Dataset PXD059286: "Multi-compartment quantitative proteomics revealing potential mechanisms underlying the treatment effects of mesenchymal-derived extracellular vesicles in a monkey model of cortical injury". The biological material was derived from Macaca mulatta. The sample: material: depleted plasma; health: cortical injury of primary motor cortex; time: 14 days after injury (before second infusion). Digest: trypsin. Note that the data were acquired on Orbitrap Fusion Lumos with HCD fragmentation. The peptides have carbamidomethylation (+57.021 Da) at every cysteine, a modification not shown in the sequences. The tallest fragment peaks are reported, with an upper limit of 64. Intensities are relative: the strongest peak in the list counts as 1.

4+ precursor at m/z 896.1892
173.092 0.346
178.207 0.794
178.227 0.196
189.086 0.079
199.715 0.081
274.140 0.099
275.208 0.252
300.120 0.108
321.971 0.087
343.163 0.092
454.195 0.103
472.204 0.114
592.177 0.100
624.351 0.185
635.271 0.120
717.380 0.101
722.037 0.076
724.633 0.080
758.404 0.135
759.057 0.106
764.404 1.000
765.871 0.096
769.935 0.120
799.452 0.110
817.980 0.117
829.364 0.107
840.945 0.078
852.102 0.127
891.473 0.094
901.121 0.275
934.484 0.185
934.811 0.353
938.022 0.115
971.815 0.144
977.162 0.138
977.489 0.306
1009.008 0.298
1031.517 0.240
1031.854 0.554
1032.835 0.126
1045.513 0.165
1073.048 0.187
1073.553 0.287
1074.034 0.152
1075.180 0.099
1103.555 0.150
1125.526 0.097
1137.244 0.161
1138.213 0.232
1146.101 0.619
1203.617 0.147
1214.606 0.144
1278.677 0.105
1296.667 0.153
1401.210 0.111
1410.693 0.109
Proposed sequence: TATSEYQTFFDPRTFGLGEADCGLRPLFEKK, probability 0.90
Precursor mass error: -0.6 ppm
Intensity explained: 48%
Bond coverage: 10 of 30
Measured neutral mass: 3580.728 Da
Residues whose order the peaks leave open: T1-A2, S4-E5, T8-F10, P12-E19, A20-D21, C22-E29
Matched peaks:
173.092 0.346 b2
178.207 0.794 n/a
178.227 0.196 n/a
189.086 0.079 n/a
199.715 0.081 n/a
274.140 0.099 b3
275.208 0.252 y2
300.120 0.108 n/a
321.971 0.087 n/a
343.163 0.092 b4-H2O
454.195 0.103 n/a
472.204 0.114 b5-H2O
592.177 0.100 n/a
624.351 0.185 y10^2
635.271 0.120 b6-H2O
717.380 0.101 y12^2
722.037 0.076 n/a
724.633 0.080 n/a
758.404 0.135 n/a
759.057 0.106 n/a
764.404 1.000 y20^3
765.871 0.096 n/a
769.935 0.120 n/a
799.452 0.110 n/a
817.980 0.117 n/a
829.364 0.107 n/a
840.945 0.078 n/a
852.102 0.127 n/a
891.473 0.094 n/a
901.121 0.275 n/a
934.484 0.185 y24^3
934.811 0.353 y24^3 isotope
938.022 0.115 n/a
971.815 0.144 n/a
977.162 0.138 y25^3
977.489 0.306 y25^3 isotope
1009.008 0.298 n/a
1031.517 0.240 y26^3
1031.854 0.554 y26^3 isotope
1032.835 0.126 n/a
1045.513 0.165 n/a
1073.048 0.187 n/a
1073.553 0.287 n/a
1074.034 0.152 n/a
1075.180 0.099 n/a
1103.555 0.150 y28^3
1125.526 0.097 n/a
1137.244 0.161 n/a
1138.213 0.232 n/a
1146.101 0.619 y20^2
1203.617 0.147 y21^2
1214.606 0.144 n/a
1278.677 0.105 n/a
1296.667 0.153 n/a
1401.210 0.111 y24^2
1410.693 0.109 n/a